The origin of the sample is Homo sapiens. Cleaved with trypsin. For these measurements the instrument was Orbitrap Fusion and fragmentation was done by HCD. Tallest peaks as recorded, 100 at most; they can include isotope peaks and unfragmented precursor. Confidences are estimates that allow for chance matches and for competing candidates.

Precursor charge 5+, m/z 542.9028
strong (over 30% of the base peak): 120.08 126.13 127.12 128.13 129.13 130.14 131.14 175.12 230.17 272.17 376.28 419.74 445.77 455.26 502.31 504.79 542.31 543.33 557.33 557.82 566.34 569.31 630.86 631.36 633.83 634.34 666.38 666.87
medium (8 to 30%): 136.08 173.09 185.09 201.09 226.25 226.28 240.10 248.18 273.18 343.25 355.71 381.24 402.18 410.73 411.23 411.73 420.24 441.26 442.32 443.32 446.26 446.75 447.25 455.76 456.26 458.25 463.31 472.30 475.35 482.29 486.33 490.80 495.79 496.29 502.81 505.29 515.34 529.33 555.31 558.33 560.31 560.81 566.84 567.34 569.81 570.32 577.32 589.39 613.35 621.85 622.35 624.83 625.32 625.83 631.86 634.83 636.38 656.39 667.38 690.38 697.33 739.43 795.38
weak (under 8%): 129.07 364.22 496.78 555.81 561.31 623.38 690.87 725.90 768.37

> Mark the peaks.
175.12 (y1 +R) | 381.24 (y4^2 +QTK[TMT6plex]) | 445.77 (y5^2 +E) | 502.31 (y6^2 +L) | 566.34 (y7^2 +Q) | 630.86 (y8^2 +E) | 666.38 (y9^2 +A) | 623.38 (b3 +QK[TMT6plex]H) | 355.71 (b4^2 +S) | 419.74 (b5^2 +Q) | 455.26 (b6^2 +A) | 504.79 (b7^2 +V) | 569.31 (b8^2 +E) | 633.83 (b9^2 +E) | 690.38 (b10^2 +L) | 515.34 (y2-17) | 557.33 (y7-18^2) | 621.85 (y8-18^2) | 410.73 (b5-18^2) | 411.23 (b5-17^2) | 446.26 (b6-18^2) | 446.75 (b6-17^2) | 495.79 (b7-18^2) | 560.31 (b8-18^2) | 560.81 (b8-17^2) | 624.83 (b9-18^2) | 625.32 (b9-17^2) | 173.09 (internal-AE-28) | 201.09 (internal-AE) | 230.17 (intact tag) | 126.13 (tag reporter) | 127.12 (tag reporter) | 128.13 (tag reporter) | 129.13 (tag reporter) | 130.14 (tag reporter) | 131.14 (tag reporter) | 411.73 (b5-17^2+i) | 420.24 (b5^2+i) | 447.25 (b6-17^2+i) | 455.76 (b6^2+i) | 456.26 (b6^2+2i) | 502.81 (y6^2+i) | 505.29 (b7^2+i) | 557.82 (y7-18^2+i) | 558.33 (y7-18^2+2i) | 561.31 (b8-17^2+i) | 566.84 (y7^2+i) | 567.34 (y7^2+2i) | 569.81 (b8^2+i) | 622.35 (y8-18^2+i) | 625.83 (b9-17^2+i) | 631.36 (y8^2+i) | 631.86 (y8^2+2i) | 634.34 (b9^2+i) | 634.83 (b9^2+2i) | 666.87 (y9^2+i) | 667.38 (y9^2+2i) | 690.87 (b10^2+i)

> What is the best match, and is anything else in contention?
{"QK[TMT6plex]HSQAVEELAEQLEQTK[TMT6plex]R": 0.98}

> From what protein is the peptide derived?
Myosin-9 (MYH9, P35579), residues 1192 to 1210.

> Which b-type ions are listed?
b3, b4, b5, b6, b7, b8, b9 and b10.

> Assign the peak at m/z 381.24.
m/z 381.24, ion y4^2, the last 4 residues (QTKR), charge 2+.

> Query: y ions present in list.
y1, y4, y5, y6, y7, y8 and y9.